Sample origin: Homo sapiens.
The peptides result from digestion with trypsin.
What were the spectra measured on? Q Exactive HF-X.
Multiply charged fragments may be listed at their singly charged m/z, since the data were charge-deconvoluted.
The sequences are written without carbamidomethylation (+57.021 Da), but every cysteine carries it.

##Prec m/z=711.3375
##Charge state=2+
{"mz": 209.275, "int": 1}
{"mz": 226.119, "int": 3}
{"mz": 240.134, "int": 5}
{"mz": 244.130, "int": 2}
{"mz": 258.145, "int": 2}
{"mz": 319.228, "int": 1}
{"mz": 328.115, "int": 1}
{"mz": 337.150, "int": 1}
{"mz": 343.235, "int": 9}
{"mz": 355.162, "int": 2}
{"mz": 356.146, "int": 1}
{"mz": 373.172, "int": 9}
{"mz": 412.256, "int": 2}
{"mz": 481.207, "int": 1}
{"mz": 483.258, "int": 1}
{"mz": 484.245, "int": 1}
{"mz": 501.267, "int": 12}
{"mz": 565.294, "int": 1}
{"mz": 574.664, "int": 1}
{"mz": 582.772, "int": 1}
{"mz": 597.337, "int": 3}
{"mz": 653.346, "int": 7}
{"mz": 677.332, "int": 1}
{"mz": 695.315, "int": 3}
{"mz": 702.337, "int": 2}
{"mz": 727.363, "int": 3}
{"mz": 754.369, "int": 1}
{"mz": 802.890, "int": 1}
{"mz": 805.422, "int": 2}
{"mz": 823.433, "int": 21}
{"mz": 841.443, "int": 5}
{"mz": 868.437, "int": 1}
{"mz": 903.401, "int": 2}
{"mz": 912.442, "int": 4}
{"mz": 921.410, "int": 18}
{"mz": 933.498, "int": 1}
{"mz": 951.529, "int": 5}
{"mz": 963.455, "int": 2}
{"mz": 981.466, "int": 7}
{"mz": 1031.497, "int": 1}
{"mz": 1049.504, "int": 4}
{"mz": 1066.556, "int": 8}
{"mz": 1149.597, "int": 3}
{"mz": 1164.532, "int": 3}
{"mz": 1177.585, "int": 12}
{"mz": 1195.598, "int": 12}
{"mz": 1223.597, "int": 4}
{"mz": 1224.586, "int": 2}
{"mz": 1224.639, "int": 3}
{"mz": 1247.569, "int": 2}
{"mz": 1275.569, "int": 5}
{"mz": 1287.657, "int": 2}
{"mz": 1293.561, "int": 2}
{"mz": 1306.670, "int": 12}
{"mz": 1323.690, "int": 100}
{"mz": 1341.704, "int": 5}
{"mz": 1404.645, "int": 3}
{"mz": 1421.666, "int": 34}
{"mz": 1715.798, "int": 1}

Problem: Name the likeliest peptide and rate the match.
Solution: KEDKPEGQS[+79.9663]PVK
Estimated probability: 0.99
Competing matches: none in contention

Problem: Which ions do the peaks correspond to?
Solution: 240.13: b2-H2O; 244.13: internal-DK; 258.15: b2; 343.24: y3; 355.16: b3-H2O; 356.15: b3-NH3; 373.17: b3; 412.26: y4-H3PO4; 483.26: b4-H2O; 484.25: b4-NH3; 501.27: b4; 582.77: y10++; 597.34: y6-H3PO4; 695.32: y6; 702.34: parent-H2O++; 727.36: b6; 823.43: y8-H3PO4; 903.40: y8-H2O; 912.44: b8; 921.41: y8; 951.53: y9-H3PO4; 981.47: b9-H3PO4; 1031.50: y9-H2O; 1049.50: y9; 1066.56: y10-H3PO4; 1164.53: y10; 1177.59: b11-H3PO4; 1195.60: y11-H3PO4; 1247.57: a11; 1275.57: b11; 1421.67: parent